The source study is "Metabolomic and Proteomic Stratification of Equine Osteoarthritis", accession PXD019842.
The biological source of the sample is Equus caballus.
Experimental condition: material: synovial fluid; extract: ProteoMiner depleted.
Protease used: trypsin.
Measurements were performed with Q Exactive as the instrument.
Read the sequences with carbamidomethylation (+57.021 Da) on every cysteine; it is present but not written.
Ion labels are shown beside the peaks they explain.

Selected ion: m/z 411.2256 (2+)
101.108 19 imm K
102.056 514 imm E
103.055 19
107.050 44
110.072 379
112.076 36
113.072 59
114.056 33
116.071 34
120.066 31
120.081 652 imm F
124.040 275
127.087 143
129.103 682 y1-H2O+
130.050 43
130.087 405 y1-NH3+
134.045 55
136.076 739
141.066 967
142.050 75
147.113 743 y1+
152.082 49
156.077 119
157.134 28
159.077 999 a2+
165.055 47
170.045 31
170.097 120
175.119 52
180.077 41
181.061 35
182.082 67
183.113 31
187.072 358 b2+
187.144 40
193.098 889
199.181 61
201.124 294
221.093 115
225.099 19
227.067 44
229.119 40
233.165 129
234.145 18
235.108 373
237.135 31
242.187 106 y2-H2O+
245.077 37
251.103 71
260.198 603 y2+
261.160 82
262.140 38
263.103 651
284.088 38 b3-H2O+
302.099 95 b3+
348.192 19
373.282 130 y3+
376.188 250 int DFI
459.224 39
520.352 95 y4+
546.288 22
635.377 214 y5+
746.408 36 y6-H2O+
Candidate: GEDFILK (confident, 99%)
Intensity explained: 48%
Backbone bonds with an ion: 5 of 6
From protein: Pregnancy zone protein (LOC100061763, F6REX3)
Residues: 811-817
Precursor neutral mass: 820.437 Da
Residues the ladder does not order: G1-E2